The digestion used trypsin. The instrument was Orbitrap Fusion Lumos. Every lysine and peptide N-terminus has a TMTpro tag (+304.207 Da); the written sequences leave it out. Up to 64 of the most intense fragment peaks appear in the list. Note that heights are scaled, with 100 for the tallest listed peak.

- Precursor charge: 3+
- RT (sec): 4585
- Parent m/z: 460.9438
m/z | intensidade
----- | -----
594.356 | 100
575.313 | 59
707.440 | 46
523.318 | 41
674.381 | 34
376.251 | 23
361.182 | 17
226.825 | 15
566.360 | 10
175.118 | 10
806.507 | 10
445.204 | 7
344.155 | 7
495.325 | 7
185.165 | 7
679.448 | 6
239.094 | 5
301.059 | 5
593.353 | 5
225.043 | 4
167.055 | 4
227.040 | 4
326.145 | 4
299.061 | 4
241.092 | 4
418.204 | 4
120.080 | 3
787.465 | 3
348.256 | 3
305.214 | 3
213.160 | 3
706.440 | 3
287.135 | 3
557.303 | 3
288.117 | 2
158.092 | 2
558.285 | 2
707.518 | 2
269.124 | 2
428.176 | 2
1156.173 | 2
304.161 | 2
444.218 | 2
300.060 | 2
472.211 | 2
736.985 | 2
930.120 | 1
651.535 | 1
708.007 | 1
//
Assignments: 120.080 is imm. F; 158.092 is y1-17; 175.118 is y1; 185.165 is int(IV-28); 213.160 is int(IV); 287.135 is y2-17; 288.117 is int(TGE); 304.161 is y2; 305.214 is whole tag; 344.155 is y3-17; 348.256 is a1; 361.182 is y3; 376.251 is b1; 444.218 is y4-18; 445.204 is y4-17; 495.325 is a2; 523.318 is b2; 557.303 is y5-18; 558.285 is y5-17; 566.360 is a3; 575.313 is y5; 594.356 is b3; 674.381 is y6; 679.448 is a4; 707.440 is b4; 787.465 is y7; 806.507 is b5
Putative peptide: AFAIVITGER
Certainty: confident, 99%
Molecular formula: C57[13C]7H106N14[15N]2O17 | Calculated monoisotopic mass: 1379.8097 Da | Error: -0.1 ppm | Bond coverage: 8 of 9 | Observed mass: 1379.810 Da | Order not shown by the fragments: I6-T7